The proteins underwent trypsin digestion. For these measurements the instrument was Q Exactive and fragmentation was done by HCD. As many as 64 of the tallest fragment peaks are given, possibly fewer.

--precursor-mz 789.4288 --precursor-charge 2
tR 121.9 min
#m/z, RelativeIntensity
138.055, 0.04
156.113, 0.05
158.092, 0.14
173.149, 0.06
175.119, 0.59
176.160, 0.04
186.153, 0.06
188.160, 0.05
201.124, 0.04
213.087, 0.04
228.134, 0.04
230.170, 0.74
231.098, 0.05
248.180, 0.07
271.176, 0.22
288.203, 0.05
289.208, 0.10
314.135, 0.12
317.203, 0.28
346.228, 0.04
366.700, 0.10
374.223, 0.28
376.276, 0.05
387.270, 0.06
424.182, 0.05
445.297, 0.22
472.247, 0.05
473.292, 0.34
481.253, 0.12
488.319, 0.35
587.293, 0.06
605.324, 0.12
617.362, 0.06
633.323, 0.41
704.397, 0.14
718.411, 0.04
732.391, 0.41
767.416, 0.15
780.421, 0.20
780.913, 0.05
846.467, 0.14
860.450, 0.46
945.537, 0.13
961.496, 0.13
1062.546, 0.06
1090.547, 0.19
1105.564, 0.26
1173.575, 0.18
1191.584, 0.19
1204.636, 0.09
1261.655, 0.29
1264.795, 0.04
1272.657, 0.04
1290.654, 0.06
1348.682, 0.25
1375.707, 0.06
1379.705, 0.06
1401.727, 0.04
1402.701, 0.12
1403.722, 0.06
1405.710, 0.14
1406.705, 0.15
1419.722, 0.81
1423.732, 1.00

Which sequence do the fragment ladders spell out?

The neutral mass of the precursor (m/z 789.4288, 2+) is 1576.843 Da.

Here is the y series, read from the C-terminus and starting from water plus a proton (19.018):
y1 175.119: +156.101 = R
y2 288.203: +113.084 = L/I
y3 387.270: +99.067 = V
y4 488.319: +101.049 = T
y5 617.362: +129.043 = E
y6 718.411: +101.049 = T
y7 846.467: +128.056 = Q
y8 945.537: +99.070 = V
y9 1105.564: +160.027 = C(+57.02)
y10 1204.636: +99.072 = V
y11 1261.655: +57.019 = G
End of the y ladder to MH+: 316.20 = S with the terminal +229.16

b series, reading in from the N-terminus, initial value a proton (1.007):
b1 317.203: +316.196 = S with the terminal +229.16
b2 374.223: +57.020 = G
b3 473.292: +99.069 = V
b4 633.323: +160.031 = C(+57.02)
b5 732.391: +99.068 = V
b6 860.450: +128.059 = Q
b7 961.496: +101.046 = T
b8 1090.547: +129.051 = E
b9 1191.584: +101.037 = T
b10 1290.654: +99.070 = V
Last b -> MH+ - H2O (whole peptide): 269.19 = possibly L/I + R

The matched sequence, (+229.16)-SGVC(+57.02)VQTETVLR, has a theoretical mass of 1576.845 Da. Telling L from I takes more than these masses.

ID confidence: 99%
Ion assignments: 230.170 [tag ion] | 175.119 [y1+] | 860.450 [b6+] | 633.323 [b4+] | 732.391 [b5+] | 488.319 [y4+] | 473.292 [b3+] | 1261.655 [y11+] | 317.203 [b1+] | 374.223 [b2+] | 1105.564 [y9+] | 271.176 [y2-NH3+] | 445.297 [a3+] | 780.421 [parent-H2O++] | 1090.547 [b8+] | 1191.584 [b9+] | 1173.575 [b9-H2O+] | 704.397 [a5+] | 158.092 [y1-NH3+] | 846.467 [y7+] | 945.537 [y8+] | 961.496 [b7+] | 605.324 [a4+] | 289.208 [a1+] | 1204.636 [y10+] | 617.362 [y5+] | 1290.654 [b10+] | 1062.546 [a8+] | 387.270 [y3+] | 288.203 [y2+] | 780.913 [parent-NH3++] | 231.098 [int TE] | 346.228 [a2+] | 213.087 [int TE-H2O] | 228.134 [int VQ] | 201.124 [int TV] | 718.411 [y6+]